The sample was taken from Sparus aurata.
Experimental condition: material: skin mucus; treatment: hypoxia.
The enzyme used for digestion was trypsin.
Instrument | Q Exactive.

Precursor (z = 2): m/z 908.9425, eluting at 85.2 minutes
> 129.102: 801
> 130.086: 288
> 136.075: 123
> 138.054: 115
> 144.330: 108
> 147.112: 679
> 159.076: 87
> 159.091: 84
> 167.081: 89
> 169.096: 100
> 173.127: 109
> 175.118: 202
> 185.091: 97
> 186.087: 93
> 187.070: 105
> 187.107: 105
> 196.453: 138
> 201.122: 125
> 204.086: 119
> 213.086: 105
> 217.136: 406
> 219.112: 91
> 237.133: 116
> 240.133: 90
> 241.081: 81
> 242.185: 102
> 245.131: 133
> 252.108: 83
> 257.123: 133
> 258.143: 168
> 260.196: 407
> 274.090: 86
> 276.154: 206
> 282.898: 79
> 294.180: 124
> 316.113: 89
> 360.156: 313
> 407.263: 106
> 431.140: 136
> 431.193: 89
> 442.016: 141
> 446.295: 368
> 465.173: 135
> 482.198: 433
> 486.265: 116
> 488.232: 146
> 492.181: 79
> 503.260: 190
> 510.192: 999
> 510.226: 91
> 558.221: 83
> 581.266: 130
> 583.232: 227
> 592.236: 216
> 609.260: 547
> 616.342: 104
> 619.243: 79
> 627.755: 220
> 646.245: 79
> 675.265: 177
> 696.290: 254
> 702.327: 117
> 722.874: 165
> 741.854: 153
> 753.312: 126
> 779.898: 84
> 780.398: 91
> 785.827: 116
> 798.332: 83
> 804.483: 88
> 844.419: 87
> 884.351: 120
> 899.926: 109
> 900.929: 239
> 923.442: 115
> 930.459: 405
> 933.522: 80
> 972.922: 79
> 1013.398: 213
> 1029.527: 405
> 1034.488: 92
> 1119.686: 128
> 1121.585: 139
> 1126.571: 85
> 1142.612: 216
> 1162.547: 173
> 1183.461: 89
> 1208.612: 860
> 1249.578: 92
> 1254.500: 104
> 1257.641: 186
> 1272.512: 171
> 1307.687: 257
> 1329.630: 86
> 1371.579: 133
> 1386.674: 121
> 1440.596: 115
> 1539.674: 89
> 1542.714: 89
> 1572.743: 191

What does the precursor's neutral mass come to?
1815.870 Da = 2 × (m/z − 1.00728).

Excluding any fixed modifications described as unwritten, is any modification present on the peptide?
Yes, acetylation on the N-terminus.

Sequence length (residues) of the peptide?
Number of residues: 17.

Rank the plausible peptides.
[+42.0106]-SENHVSGMETSAVSVLK (prob. 99%)

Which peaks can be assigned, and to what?
| m/z | ion |
|---|---|
| 510.192 | b4 |
| 1208.612 | y12 |
| 129.102 | y1-H2O |
| 147.112 | y1 |
| 609.260 | b5 |
| 482.198 | a4 |
| 260.196 | y2 |
| 446.295 | y4 |
| 130.086 | y1-NH3 |
| 1307.687 | y13 |
| 696.290 | b6 |
| 627.755 | b12-H2O²⁺ |
| 592.236 | b5-NH3 |
| 1013.398 | b9 |
| 1272.512 | b12 |
| 258.143 | int(SAV) |
| 722.874 | y14²⁺ |
| 1121.585 | y11 |
| 1371.579 | b13 |
| 581.266 | a5 |
| 753.312 | b7 |
| 884.351 | b8 |
| 237.133 | int(HV) |
| 1440.596 | b14-H2O |
| 899.926 | parent-H2O²⁺ |
| 187.107 | int(VS) |
| 1254.500 | b12-H2O |
| 242.185 | y2-H2O |
| 169.096 | int(VS-H2O) |
| 780.398 | y15²⁺+i |
| 240.133 | int(SAV-H2O) |
| 1539.674 | b15-H2O |
| 1183.461 | b11-H2O |
| 804.483 | y8 |
| 844.419 | y16²⁺ |
| 159.076 | int(SA) |
| 779.898 | y15²⁺ |
| 252.108 | int(NH) |
| 241.081 | b2-H2O |
| 933.522 | y9 |
| 492.181 | b4-H2O |

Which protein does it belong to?
MIT, microtubule interacting and transport, domain containing 1 (MITD1, A0A671XKE5), residues 2 to 18.

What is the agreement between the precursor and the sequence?
The expected m/z is 908.9409, making the error +1.7 ppm.